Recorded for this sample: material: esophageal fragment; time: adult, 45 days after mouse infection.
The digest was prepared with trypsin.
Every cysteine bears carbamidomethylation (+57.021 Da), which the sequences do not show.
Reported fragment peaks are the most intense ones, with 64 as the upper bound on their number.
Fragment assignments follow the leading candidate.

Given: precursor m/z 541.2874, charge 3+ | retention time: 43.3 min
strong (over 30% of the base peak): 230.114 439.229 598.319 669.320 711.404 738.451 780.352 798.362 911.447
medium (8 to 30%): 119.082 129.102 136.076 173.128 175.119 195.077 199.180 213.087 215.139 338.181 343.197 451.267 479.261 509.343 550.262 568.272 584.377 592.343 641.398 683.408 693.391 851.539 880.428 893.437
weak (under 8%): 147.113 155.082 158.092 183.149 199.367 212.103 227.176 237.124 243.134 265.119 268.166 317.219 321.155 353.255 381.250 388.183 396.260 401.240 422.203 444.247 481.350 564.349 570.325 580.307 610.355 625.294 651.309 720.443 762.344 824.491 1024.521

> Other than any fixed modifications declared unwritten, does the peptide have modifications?
No reportable modification.

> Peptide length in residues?
The peptide is 14 residues long.

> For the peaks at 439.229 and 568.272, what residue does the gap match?
They sit 129.043 apart, and that matches glutamate (E) (residue mass 129.043).

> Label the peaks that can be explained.
imm Y 136.076
int. GP 155.082
y1-NH3 158.092
y1 175.119
int. IL-CO 199.180
int. LE-CO 215.139
int. IL 227.176
int. TY-CO 237.124
int. LE 243.134
int. TY 265.119
int. GPI 268.166
y2-NH3 321.155
y2 338.181
int. GPIL 381.250
b4 388.183
int. KGPI 396.260
y3-NH3 422.203
y3 439.229
y4-H2O 550.262
y4 568.272
a6 570.325
b6-H2O 580.307
b6 598.319
y5-H2O 651.309
y5 669.320
a7 683.408
b7-H2O 693.391
b7 711.404
y6-H2O 780.352
y6 798.362
b8 824.491
y7-H2O 893.437
y7 911.447

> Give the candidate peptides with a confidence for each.
SDKGPILLETETYR
Match probability: 99%
Probable second peptide in the scan: TQLPGPGGIIK (2+), giving y1 147.113, b2 230.114, b3 343.197, y6 584.377, y7 641.398, y8 738.451, y9 851.539